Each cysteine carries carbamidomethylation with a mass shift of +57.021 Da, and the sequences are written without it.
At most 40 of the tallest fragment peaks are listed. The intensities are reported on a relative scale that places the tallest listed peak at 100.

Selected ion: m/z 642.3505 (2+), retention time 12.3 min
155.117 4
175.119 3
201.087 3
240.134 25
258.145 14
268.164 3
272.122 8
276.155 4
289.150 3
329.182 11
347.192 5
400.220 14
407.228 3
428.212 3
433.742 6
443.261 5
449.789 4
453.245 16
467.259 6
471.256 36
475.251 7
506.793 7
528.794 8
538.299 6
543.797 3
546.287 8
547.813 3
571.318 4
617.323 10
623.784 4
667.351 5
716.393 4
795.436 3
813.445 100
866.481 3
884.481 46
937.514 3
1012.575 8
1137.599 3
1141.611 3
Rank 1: AAEKAPVAAGAAEK [0.99]
Calculated mass: 1282.6881 Da; Matched intensity: 83%; Cleavages seen: 12 of 13; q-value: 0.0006; Protein: Histone H2B (H2b, A2IBL2); Neutral mass: 1282.686 Da; Specificity: one end was not made by the enzyme
Interpreted peaks: y2 (276.155), y3 (347.192), y5 (475.251), y6 (546.287), y7 (617.323), y8 (716.393), y9 (813.445), y9++ (407.228), y10 (884.481), y11 (1012.575), y11++ (506.793), y12 (1141.611), y12++ (571.318), b3 (272.122), b4 (400.220), b5 (471.256), b10 (866.481), b10++ (433.742), b11 (937.514), b13 (1137.599), y2-H2O (258.145), y3-H2O (329.182), y9-H2O (795.436), b5-H2O (453.245), a5 (443.261), internal AE (201.087), internal APV (268.164), internal PVAAGA (467.259)

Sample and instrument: The sample derives from Nicotiana benthamiana. The sample: material: leaf; treatment: AZD-8055 (TOR inhibitor); dose: 10 µM. The protein sample was treated with trypsin for digestion. Fragmentation was carried out by HCD, with Q Exactive as the instrument.